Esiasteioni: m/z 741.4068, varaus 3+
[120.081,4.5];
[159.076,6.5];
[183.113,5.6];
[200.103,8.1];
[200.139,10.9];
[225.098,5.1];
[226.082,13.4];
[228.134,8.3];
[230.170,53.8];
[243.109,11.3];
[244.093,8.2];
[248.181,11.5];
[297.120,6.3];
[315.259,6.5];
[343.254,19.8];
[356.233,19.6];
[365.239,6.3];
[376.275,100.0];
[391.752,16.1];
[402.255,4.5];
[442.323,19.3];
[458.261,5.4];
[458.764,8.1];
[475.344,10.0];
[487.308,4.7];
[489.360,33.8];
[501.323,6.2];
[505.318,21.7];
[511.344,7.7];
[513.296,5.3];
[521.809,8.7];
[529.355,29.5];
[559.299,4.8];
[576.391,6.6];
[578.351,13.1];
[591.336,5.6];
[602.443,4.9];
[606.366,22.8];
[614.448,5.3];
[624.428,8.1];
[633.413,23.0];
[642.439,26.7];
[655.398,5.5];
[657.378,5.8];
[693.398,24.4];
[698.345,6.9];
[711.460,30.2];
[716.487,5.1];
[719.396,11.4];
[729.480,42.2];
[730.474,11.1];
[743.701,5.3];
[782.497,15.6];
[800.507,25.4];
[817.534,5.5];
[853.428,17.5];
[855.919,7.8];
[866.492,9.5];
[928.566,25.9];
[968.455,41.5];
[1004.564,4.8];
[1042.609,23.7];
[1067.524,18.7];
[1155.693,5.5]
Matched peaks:
internal-SA: 159.08
internal-AQ: 200.10
internal-NL-CO: 200.14
internal-NL: 228.13
cleaved tag: 230.17
internal-QN: 243.11
a1: 315.26
b1: 343.25
y1: 376.28
b2: 442.32
y2-H2O: 487.31
y2: 505.32
b3-H2O: 511.34
b3: 529.36
y3: 606.37
a4: 614.45
b4-H2O: 624.43
b4: 642.44
y4: 693.40
b5-H2O: 711.46
b6-H2O: 782.50
b6: 800.51
y5: 853.43
b7: 928.57
y6: 968.46
b8: 1042.61
y7: 1067.52
b9: 1155.69
Sequences that fit:
1. (tmt)-LVSLSAQNLVDC(cam)STEK(tmt) [confident, 99%]
Bond coverage: 14 of 15; Taxon: Homo sapiens; Residues whose order the peaks leave open: S5-A6

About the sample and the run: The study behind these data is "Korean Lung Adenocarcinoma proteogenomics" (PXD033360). The material is from Homo sapiens. Conditions of this sample: material: lung tissue; clinical group: never-smoker lung adenocarcinoma without EGFR or ALK alteration; extract: tryptic peptides, high-pH reversed-phase fraction, global proteome; fraction: 13. enzyme=trypsin. Tandem mass spectra were obtained on Q Exactive by means of HCD fragmentation.